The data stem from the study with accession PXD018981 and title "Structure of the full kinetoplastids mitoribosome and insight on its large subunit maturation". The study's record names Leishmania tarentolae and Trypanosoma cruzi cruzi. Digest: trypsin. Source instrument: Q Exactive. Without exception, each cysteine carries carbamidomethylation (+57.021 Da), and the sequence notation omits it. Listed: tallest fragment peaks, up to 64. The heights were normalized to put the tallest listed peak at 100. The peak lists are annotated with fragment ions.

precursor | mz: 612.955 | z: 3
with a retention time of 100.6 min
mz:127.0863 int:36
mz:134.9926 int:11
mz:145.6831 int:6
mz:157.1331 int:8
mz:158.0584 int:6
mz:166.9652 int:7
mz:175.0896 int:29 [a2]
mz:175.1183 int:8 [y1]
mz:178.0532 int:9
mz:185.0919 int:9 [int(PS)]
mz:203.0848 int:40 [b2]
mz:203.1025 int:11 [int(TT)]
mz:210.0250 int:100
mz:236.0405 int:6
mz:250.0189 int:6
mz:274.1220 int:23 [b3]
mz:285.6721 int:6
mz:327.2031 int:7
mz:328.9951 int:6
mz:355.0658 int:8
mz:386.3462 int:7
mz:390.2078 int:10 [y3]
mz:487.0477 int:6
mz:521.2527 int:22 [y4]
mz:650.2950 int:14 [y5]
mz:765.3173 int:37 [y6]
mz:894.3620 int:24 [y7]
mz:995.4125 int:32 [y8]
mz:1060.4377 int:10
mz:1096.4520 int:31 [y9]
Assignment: AMALGPSLTTEDEMQSR
Confidence: very high, 99%
Modified residues: none | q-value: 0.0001 | Observed mass: 1835.843 Da | Stretches of unproven order: A1-M2, L4-L8, Q15-S16